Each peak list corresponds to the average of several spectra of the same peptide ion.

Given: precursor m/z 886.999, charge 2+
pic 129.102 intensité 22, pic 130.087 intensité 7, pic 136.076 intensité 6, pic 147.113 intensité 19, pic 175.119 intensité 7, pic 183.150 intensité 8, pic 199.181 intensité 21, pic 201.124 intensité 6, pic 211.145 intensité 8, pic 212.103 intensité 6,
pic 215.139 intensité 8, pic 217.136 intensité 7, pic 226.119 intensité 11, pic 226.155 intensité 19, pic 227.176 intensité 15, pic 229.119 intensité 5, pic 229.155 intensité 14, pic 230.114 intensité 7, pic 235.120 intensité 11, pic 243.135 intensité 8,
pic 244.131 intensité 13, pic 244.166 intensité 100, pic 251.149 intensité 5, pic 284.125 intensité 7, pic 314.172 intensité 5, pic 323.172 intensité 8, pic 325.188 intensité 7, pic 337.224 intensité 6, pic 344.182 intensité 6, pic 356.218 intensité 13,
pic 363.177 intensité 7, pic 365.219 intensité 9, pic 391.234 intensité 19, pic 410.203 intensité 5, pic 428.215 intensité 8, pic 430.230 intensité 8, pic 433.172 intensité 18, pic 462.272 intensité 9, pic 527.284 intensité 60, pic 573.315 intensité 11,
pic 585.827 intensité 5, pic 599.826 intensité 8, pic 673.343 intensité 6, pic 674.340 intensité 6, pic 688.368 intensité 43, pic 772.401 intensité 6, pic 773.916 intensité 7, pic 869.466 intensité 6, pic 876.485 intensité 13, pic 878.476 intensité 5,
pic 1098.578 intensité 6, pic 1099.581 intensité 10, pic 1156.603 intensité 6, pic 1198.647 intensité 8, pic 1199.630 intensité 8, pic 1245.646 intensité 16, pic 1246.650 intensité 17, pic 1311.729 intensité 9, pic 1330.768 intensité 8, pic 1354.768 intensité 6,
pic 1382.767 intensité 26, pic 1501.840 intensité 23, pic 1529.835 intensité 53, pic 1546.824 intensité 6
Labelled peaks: y1 +K = 147.113; y2 +P = 244.166; y3 +F = 391.234; y4 +A = 462.272; y14 = 1546.824; y14^2 = 773.916; b2 +LL = 227.176; b10 = 1099.581; b11 +V = 1198.647; b11^2 = 599.826; b12 +I = 1311.729; b13 +A = 1382.767; b14 +F = 1529.835; y1-18 = 129.102; y1-17 = 130.087; y2-18 = 226.155; a2 = 199.181; a13 = 1354.768; a14 = 1501.840
Likeliest peptide: LLTGTDNIRDVIAFPK, probability 90%
Monoisotopic mass: 1771.9832 Da
Bonds covered: 7 of 15
Source protein: Aspartate--tRNA ligase (aspS, P21889)
Location: 541-556

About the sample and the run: Species: Escherichia coli. Fragmentation | HCD.